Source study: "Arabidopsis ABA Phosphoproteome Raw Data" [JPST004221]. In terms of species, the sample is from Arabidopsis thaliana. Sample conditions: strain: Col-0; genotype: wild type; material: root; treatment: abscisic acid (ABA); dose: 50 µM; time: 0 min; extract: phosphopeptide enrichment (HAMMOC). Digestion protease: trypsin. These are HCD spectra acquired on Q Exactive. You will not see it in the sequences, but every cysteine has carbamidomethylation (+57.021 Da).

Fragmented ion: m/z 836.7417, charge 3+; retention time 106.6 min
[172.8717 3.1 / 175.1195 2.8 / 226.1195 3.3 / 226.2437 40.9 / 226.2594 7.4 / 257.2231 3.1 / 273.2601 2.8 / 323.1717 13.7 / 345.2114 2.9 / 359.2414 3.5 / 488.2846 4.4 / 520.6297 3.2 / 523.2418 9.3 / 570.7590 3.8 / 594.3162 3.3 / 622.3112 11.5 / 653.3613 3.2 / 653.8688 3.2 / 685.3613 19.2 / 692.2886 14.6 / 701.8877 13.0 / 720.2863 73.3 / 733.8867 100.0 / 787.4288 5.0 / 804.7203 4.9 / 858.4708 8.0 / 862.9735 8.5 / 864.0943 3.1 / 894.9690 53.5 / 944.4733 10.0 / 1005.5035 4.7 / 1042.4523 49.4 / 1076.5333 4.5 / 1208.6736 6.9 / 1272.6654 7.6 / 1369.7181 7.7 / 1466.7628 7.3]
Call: (pyro)-QRS(ph)WVPPQPPPVAM(ox)AEAVEAIR, 0.99
PTMs: cyclisation to pyroglutamate on the N-terminus, phosphorylation on S3 and oxidation on M14
Formula: C109H171N30O34PS
Bond coverage: 11 of 21
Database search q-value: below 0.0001
Taxon: Arabidopsis thaliana
Precursor neutral mass: 2507.203 Da
Order taken from the database: Q1-V5, P6-Q8, P11-V12, E16-V18, A20-I21
What each peak is: 175.1195 = y(1), 359.2414 = y(3), 488.2846 = y(4), 787.4288 = y(7), 858.4708 = y(8), 1005.5035 = y(9), 1076.5333 = y(10), 1272.6654 = y(12), 1369.7181 = y(13), 685.3613 = y(13)++, 1466.7628 = y(14), 733.8867 = y(14)++, 894.9690 = y(17)++, 720.2863 = b(5), 1042.4523 = b(8), 653.3613 = y(13)-CH4SO++, 701.8877 = y(14)-CH4SO++, 862.9735 = y(17)-CH4SO++, 523.2418 = b(4)-H3PO4, 622.3112 = b(5)-H3PO4, 944.4733 = b(8)-H3PO4, 692.2886 = a(5), 226.1195 = int PQ, 323.1717 = int PPQ, 653.8688 = y(13)-CH4SO++ M+1